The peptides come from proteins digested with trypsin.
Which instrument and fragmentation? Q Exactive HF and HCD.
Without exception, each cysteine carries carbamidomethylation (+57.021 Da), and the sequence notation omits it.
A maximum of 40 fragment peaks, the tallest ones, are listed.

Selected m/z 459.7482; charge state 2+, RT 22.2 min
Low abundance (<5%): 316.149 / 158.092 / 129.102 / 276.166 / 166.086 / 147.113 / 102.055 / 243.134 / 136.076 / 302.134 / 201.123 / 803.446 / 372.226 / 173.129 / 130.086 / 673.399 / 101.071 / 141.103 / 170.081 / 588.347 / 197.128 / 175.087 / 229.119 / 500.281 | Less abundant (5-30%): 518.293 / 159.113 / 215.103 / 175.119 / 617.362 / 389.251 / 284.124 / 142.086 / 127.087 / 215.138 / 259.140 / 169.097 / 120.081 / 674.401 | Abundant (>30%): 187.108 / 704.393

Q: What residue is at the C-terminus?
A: Arginine, R.

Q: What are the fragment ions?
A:
a(2)	187.108
y(6)	704.393
y(4)	518.293
b(2)	215.103
y(1)	175.119
y(5)	617.362
y(3)	389.251
b(3)-H2O	284.124
int. IT	215.138
y(2)-NH3	259.140
int. SVE	316.149
y(1)-NH3	158.092
y(2)	276.166
immonium E	102.055
int. EI	243.134
b(3)	302.134
int. VE-CO	201.123
y(3)-NH3	372.226
int. IT-H2O	197.128
int. VE	229.119
y(4)-H2O	500.281

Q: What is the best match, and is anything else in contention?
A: DVSVEITR (0.99)

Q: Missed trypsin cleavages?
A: None present.

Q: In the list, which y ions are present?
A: y1, y2, y3, y4, y5 and y6.

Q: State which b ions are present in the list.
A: b2 and b3.

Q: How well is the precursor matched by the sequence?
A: Calculated m/z: 459.7482; error: 0.0 ppm.